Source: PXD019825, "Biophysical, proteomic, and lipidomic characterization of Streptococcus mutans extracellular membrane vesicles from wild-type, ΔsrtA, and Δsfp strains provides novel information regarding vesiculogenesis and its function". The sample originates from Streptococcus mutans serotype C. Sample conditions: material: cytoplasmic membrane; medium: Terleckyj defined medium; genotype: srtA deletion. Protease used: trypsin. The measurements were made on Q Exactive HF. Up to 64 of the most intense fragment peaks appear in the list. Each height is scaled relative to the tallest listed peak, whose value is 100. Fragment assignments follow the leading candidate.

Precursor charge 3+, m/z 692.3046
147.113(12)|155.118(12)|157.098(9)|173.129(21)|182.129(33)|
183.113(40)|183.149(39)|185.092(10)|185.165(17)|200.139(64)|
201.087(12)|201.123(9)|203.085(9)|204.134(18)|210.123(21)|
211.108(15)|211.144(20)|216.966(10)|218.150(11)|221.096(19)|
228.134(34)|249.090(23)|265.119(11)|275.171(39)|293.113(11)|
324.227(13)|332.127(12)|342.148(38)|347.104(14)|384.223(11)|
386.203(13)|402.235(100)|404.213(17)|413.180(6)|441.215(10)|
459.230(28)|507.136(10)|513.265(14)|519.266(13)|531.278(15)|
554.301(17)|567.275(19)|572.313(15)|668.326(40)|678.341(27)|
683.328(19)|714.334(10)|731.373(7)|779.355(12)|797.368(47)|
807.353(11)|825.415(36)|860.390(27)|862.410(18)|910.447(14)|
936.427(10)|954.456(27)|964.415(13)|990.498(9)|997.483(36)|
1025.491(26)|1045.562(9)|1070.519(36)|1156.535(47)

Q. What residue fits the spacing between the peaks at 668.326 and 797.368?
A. Gap 129.042: glutamate (E), residue mass 129.043.

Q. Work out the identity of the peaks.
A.
147.113	y1
204.134	y2
275.171	y3
404.213	y4
567.275	y5
668.326	y6
797.368	y7
910.447	y8
997.483	y9
249.090	b2
459.230	b4
572.313	b5
386.203	y4-H2O
779.355	y7-H2O
185.092	b2-CH4SO
441.215	b4-H2O
554.301	b5-H2O
714.334	b6-H2O
221.096	a2
324.227	int(PIL)
347.104	int(C(cam)GE)
507.136	int(C(cam)C(cam)GE)

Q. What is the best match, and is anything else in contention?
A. M(ox)TPILC(cam)C(cam)GESLETYEAGK
Match probability: 90%
Another precursor seems to contribute: QVMAEFFEPSAK/2 at m/z 692.34, with y2 218.150, b2 228.134, y4 402.235, y5 531.278, y6 678.341, y7 825.415, y8 954.456, y9 1025.491, y10 1156.535